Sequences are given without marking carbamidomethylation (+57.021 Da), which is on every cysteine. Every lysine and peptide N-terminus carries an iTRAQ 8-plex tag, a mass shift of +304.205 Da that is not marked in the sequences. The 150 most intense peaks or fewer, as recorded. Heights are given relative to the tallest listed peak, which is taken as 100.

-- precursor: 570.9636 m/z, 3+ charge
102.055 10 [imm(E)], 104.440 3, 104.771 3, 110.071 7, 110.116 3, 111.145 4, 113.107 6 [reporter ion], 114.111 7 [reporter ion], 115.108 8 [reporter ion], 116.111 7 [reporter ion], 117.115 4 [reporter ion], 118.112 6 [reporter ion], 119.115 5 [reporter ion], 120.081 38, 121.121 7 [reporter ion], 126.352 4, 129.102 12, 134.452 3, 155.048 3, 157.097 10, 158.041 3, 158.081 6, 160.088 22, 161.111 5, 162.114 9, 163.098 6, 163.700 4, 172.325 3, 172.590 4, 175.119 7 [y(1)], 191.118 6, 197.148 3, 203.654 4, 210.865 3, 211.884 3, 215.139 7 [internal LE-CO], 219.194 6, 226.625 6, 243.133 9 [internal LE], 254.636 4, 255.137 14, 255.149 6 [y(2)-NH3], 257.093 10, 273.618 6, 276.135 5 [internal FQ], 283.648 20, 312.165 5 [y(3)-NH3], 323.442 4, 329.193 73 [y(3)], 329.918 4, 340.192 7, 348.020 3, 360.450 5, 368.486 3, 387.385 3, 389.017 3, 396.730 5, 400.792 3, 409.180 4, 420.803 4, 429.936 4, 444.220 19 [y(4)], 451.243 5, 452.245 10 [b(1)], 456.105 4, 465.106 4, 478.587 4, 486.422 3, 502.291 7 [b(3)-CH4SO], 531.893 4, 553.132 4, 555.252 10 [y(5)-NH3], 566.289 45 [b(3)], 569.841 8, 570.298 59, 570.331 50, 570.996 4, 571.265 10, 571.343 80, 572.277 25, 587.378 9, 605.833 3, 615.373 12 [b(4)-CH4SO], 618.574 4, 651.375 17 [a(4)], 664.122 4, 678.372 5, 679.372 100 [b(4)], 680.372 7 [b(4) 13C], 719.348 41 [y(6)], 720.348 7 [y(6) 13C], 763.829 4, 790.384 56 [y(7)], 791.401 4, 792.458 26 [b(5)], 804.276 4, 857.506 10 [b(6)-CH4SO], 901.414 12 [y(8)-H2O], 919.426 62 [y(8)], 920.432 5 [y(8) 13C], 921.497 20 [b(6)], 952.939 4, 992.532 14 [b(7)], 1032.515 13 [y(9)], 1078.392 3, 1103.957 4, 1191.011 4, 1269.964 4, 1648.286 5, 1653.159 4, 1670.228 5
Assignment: M(+15.99)GGLLEAFQDGPR (almost certain, 99%)
Modified residues: oxidation on M1 | Formula: C67[13C]7H119N20[15N]O23S | Calculated monoisotopic mass: 1709.8714 Da | Neutral mass: 1709.869 Da

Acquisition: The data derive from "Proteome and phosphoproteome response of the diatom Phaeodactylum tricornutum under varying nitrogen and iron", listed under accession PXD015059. The sample material stems from Phaeodactylum tricornutum. The sample: material: cells; fraction: fraction 4. Recorded on LTQ Orbitrap Velos.